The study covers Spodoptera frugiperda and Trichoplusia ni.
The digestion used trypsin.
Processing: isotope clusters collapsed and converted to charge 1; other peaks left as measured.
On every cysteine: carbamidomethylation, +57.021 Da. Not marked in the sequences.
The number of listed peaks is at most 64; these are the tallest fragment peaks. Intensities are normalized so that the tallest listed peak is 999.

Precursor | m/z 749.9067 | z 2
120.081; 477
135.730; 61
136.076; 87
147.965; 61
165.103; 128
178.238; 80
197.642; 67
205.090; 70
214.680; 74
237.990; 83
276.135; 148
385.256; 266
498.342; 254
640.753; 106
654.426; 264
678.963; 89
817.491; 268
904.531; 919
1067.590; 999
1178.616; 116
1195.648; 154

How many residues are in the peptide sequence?
13 residues.

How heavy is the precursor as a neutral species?
That works out to 1497.799 Da: (m/z − 1.00728) × 2.

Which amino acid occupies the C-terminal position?
Arginine, i.e. R.

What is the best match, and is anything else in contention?
* GVFQYSYGVLPIR (99%)

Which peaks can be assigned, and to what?
120.081 imm(F); 136.076 imm(Y); 276.135 internal FQ; 385.256 y3; 498.342 y4; 654.426 y6; 817.491 y7; 904.531 y8; 1067.590 y9; 1178.616 y10-NH3; 1195.648 y10

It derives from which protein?
Acyltransferase (LOC113500638, A0A6G6C3Q7, Trichoplusia ni), residues 288 to 300.

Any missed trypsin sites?
No missed sites.

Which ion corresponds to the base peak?
The signal at m/z 1067.590 corresponds to y9, namely the last 9 residues (YSYGVLPIR), charge 1+.

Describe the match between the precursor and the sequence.
The calculated m/z is 749.9063, so the error is +0.6 ppm.